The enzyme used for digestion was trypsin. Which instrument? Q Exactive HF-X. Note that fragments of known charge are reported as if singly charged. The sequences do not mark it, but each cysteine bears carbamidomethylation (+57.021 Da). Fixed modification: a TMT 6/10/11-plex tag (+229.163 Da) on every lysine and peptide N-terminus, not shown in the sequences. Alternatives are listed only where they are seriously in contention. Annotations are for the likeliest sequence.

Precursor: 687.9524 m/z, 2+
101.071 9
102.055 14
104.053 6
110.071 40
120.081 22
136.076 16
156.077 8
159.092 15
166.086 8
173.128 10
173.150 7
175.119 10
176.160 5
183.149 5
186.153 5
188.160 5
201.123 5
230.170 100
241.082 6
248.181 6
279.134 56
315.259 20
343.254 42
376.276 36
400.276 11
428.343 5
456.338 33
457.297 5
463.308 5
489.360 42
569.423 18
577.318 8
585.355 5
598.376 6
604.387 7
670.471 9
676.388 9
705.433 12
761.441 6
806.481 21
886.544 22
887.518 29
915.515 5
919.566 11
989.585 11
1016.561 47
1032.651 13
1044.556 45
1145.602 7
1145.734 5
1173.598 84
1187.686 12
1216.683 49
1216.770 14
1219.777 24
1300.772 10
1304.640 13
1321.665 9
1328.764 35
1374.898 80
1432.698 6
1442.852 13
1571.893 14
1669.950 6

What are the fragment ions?
  376.276 y1 +K
  489.360 y2 +L
  604.387 y3 +D
  705.433 y4 +T
  806.481 y5 +T
  919.566 y6 +L
  1032.651 y7 +L
  343.254 b1 +L
  456.338 b2 +L
  569.423 b3 +L
  670.471 b4 +T
  886.544 b6 +TD
  315.259 a1
  428.343 a2
  1374.898 parent
  230.170 intact tag

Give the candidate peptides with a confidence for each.
LLLTTDLK
Estimated probability: 0.99